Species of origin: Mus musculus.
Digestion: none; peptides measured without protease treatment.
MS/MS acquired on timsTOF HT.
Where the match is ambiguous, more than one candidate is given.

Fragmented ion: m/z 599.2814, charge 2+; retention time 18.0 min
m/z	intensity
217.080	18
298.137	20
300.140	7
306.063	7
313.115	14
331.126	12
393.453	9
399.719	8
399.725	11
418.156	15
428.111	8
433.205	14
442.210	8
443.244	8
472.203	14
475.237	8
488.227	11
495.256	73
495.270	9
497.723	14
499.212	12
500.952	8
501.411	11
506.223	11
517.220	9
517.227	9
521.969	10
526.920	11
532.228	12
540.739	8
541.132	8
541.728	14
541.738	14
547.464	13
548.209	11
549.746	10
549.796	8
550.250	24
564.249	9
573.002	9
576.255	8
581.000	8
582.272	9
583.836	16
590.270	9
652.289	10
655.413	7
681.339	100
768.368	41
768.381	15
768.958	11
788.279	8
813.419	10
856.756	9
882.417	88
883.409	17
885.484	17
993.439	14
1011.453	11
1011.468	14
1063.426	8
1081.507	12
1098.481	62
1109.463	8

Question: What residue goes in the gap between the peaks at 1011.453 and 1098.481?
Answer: The difference is 87.028, which corresponds to serine (S), residue mass 87.032.

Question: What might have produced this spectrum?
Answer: VSENSWSNFK (99%)

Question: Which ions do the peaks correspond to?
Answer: {"int. SE": 217.080, "b3-H2O": 298.137, "int. SEN-H2O": 313.115, "int. SEN": 331.126, "int. SENS": 418.156, "y4": 495.256, "y8-NH3 2+": 497.723, "b5-H2O": 499.212, "y8 2+": 506.223, "b5": 517.227, "y9-H2O 2+": 540.739, "y9 2+": 549.746, "prec-H2O 2+": 590.270, "y5": 681.339, "y6": 768.368, "y7": 882.417, "y8-H2O": 993.439, "y8": 1011.453, "y9": 1098.481}

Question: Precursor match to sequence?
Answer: m/z calculated: 599.2804. Resulting error: +1.7 ppm.